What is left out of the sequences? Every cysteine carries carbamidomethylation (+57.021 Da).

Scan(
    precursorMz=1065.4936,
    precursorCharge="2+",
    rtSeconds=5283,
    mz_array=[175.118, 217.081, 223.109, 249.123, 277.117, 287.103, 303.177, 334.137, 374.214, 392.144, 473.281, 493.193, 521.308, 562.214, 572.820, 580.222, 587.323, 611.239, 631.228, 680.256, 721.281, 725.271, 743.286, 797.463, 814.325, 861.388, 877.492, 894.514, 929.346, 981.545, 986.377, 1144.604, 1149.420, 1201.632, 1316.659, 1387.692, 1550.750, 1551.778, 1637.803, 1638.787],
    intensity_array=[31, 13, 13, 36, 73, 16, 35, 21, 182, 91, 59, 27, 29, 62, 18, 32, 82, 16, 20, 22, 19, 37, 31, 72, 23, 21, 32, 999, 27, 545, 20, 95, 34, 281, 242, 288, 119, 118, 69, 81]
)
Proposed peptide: FEDTSYADGYSPPLNVAQR (very strong, 99%)
Chemical formula: C94H136N24O33 | Calculated mass: 2128.9702 Da | Cleavages seen: 16 of 18 | Protein: SAGA-associated factor 29 (SGF29, Q96ES7) | Protein positions: 264-282 | Organism: Homo sapiens | Observed mass: 2128.973 Da
Peak identities: 175.118 is y1+ | 217.081 is int(DT) | 249.123 is a2+ | 277.117 is b2+ | 303.177 is y2+ | 374.214 is y3+ | 392.144 is b3+ | 473.281 is y4+ | 493.193 is b4+ | 521.308 is int(PPLNV) | 562.214 is b5-H2O+ | 580.222 is b5+ | 587.323 is y5+ | 725.271 is b6-H2O+ | 743.286 is b6+ | 797.463 is y7+ | 814.325 is b7+ | 877.492 is y8-NH3+ | 894.514 is y8+ | 929.346 is b8+ | 981.545 is y9+ | 986.377 is b9+ | 1144.604 is y10+ | 1149.420 is b10+ | 1201.632 is y11+ | 1316.659 is y12+ | 1387.692 is y13+ | 1550.750 is y14+ | 1637.803 is y15+

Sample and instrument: Sample species: Homo sapiens. Conditions of this sample: strain: K562; treatment: none (nuclear proteome); extract: nuclear extract, FASP digest; method: label-free, SAX fractionation; fraction: SAX pH 4. For these spectra the fragmentation method was HCD.